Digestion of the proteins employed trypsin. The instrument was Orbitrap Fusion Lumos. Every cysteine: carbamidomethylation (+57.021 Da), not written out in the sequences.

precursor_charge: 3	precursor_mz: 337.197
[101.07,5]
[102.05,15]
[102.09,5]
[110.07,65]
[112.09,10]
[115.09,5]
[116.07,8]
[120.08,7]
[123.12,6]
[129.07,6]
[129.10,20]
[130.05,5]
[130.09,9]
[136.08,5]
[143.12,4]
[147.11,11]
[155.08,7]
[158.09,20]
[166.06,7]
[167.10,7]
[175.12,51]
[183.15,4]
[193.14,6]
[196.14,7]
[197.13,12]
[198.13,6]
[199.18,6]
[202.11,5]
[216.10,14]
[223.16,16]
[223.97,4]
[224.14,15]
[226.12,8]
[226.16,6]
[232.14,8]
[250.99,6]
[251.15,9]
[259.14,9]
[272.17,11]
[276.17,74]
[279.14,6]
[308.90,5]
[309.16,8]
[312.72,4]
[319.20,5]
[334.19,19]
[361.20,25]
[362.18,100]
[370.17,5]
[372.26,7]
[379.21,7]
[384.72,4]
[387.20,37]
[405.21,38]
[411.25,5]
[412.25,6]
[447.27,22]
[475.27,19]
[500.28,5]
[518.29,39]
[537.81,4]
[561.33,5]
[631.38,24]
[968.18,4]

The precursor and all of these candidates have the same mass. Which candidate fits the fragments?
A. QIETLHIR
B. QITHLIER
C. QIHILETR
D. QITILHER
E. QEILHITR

C (QIHILETR). In terms of matched b and y ions, the counts are 2 for A, 2 for B, 7 for C, 2 for D and 2 for E.

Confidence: 99%
Matched peaks: 101.07 a1 | 102.05 immonium E | 110.07 immonium H | 112.09 immonium R-NH3 | 158.09 y1-NH3 | 175.12 y1 | 223.16 internal IH-CO | 224.14 b2-H2O | 251.15 internal IH | 259.14 y2-NH3 | 276.17 y2 | 361.20 b3-H2O | 362.18 b3-NH3 | 379.21 b3 | 384.72 y6++ | 387.20 y3-H2O | 405.21 y3 | 475.27 b4-NH3 | 500.28 y4-H2O | 518.29 y4 | 631.38 y5